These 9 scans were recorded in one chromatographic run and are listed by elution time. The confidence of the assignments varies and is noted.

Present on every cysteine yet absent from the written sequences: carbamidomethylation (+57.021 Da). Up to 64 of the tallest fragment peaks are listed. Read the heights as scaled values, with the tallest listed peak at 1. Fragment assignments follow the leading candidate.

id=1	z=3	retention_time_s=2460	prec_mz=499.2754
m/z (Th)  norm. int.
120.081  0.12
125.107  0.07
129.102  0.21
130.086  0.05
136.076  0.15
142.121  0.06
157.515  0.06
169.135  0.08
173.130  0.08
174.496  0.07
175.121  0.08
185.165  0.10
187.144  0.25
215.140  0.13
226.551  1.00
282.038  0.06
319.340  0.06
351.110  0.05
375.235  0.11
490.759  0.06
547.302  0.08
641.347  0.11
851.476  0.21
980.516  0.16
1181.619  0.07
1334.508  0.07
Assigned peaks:
175.121: y1
375.235: y3
851.476: y8
980.516: y9
490.759: y9^2
547.302: y10^2
641.347: y12^2
215.140: b2
187.144: a2
120.081: immonium F
Best hit: LTTSLEGSGFKVTR (highly likely, 90%)

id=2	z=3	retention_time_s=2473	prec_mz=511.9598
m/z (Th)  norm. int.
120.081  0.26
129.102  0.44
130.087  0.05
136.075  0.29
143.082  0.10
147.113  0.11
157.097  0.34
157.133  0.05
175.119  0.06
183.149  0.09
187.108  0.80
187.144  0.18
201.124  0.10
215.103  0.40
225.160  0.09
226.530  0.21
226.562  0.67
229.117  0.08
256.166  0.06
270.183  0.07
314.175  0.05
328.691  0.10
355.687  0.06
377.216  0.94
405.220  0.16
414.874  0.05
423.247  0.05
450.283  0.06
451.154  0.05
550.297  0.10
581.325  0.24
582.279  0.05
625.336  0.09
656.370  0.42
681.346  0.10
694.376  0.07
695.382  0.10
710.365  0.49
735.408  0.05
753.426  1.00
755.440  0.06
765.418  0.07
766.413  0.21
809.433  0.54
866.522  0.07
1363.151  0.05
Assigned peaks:
175.119: y1
450.283: y3
710.365: y5
355.687: y5^2
809.433: y6
405.220: y6^2
694.376: y12-17^2
120.081: immonium F
Best hit: KAVLTPNVMEFKR selected as M+1 (more likely than not, 65%)

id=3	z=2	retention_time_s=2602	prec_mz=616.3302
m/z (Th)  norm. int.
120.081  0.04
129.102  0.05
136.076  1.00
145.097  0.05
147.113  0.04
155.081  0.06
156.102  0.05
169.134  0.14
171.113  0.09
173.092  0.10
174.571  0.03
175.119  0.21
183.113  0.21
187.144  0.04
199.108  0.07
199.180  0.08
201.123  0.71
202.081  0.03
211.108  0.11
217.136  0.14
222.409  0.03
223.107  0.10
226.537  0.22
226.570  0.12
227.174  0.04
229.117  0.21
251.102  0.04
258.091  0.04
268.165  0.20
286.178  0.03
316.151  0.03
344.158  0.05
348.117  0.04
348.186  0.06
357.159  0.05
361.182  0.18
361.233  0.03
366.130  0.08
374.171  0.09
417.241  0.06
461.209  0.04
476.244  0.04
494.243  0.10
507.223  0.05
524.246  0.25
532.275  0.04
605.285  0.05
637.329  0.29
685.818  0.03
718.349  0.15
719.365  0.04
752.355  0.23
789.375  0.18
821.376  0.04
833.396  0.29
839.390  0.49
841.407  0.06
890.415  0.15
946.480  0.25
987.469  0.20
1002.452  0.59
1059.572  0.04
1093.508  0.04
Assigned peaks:
147.113: y1
348.186: y3
476.244: y4
605.285: y5
833.396: y7
946.480: y8
1059.572: y9
173.092: b2
286.178: b3
129.102: y1-18
155.081: b2-18
268.165: b3-18
145.097: a2
Best hit: ATIIDIEQNSK (highly likely, 90%)

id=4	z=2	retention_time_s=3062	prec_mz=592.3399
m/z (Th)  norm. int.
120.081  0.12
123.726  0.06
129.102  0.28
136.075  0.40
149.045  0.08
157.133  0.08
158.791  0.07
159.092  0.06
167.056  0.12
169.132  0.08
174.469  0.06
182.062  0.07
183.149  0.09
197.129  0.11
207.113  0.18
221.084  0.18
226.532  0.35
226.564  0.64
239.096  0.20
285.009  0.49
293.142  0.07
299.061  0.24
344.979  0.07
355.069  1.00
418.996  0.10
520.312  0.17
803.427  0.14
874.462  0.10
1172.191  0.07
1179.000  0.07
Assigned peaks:
520.312: y4
803.427: y7
874.462: y8
197.129: b2
129.102: y1-18
169.132: a2
136.075: immonium Y
Best hit: VPLAPADPIYK (highly likely, 90%)

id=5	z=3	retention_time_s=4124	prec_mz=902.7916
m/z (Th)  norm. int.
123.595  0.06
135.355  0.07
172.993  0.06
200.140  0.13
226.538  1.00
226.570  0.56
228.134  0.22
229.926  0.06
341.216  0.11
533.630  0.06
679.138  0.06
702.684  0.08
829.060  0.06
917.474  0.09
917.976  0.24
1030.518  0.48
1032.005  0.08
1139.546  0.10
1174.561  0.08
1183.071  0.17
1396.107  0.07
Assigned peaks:
917.474: y17^2
1030.518: y19^2
1139.546: y21^2
1183.071: y22^2
228.134: b2
341.216: b3
1174.561: y22-17^2
200.140: a2
917.976: y17^2 13C
Best hit: NLISSMPEPSTAAPTTITNATEFRR selected as M+1 (about even, 60%)

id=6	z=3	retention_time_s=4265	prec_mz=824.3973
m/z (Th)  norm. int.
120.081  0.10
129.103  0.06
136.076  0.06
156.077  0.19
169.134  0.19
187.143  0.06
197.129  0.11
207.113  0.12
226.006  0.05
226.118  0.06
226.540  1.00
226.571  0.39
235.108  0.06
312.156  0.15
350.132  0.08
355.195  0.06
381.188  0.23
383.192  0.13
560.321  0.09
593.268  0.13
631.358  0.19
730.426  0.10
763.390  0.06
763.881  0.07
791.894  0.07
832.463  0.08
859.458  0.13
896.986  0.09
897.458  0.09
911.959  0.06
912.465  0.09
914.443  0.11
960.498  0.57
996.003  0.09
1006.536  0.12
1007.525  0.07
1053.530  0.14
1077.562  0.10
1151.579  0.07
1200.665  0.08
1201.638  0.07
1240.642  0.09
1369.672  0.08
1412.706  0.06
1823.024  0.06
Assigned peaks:
156.077: y1
381.188: y3
593.268: y5
914.443: y8
763.390: y14^2
791.894: y15^2
235.108: b2
350.132: b3
996.003: y19-17^2
207.113: a2
120.081: immonium F
Best hit: SFDNTNPLGPCIVAAHAIPDPQH (highly likely, 90%)

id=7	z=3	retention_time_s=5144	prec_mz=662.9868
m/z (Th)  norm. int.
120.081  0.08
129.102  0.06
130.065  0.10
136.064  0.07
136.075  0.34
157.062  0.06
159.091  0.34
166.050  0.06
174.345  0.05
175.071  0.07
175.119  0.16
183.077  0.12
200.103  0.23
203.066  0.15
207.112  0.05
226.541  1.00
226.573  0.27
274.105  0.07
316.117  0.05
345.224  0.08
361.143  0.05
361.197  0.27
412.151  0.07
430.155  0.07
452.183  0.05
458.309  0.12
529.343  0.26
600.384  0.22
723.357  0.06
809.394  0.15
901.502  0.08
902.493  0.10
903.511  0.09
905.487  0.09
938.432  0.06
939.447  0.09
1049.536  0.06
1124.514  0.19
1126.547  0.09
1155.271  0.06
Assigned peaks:
175.119: y1
345.224: y3
458.309: y4
529.343: y5
600.384: y6
901.502: y8
203.066: b2
274.105: b3
361.143: b4
430.155: b5-18
175.071: a2
136.075: immonium Y
159.091: immonium W
Best hit: SDASSISSNYADWAALAVR selected as M+3 (highly likely, 95%)

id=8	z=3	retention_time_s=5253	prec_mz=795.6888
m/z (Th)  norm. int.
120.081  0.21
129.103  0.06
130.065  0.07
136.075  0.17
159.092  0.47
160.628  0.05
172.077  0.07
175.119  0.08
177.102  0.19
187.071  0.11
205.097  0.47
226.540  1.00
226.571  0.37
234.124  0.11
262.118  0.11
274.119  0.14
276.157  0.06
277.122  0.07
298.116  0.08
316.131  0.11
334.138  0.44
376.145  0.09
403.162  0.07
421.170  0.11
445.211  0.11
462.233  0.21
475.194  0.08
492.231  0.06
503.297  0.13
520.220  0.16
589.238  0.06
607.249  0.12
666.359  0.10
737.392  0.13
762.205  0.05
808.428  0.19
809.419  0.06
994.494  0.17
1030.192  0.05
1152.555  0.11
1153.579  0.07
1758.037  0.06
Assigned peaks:
175.119: y1
503.297: y4
666.359: y5
737.392: y6
808.428: y7
994.494: y9
1152.555: y11
262.118: b2
234.124: a2
316.131: FEG-18 internal
334.138: FEG internal
120.081: immonium F
136.075: immonium Y
Best hit: NFEGFFDDPYGTGEAAYQTVR selected as M+1 (highly likely, 90%)

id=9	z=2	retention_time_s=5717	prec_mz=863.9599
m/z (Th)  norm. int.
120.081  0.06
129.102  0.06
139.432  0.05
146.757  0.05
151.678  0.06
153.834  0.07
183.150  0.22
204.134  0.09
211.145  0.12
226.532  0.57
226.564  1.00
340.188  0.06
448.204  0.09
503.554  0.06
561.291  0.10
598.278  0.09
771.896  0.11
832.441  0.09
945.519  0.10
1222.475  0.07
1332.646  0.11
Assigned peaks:
204.134: y2
448.204: y4
561.291: y5
832.441: y8
945.519: y9
1332.646: y12
771.896: y14^2
129.102: y1-18
340.188: PIE internal
Best hit: ALPIEEELSLAIEN(+0.98)GK (highly likely, 90%)

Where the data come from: Organism of origin: Fomitopsis pinicola. Digested with trypsin. Tandem mass spectra were obtained on Orbitrap Exploris 480.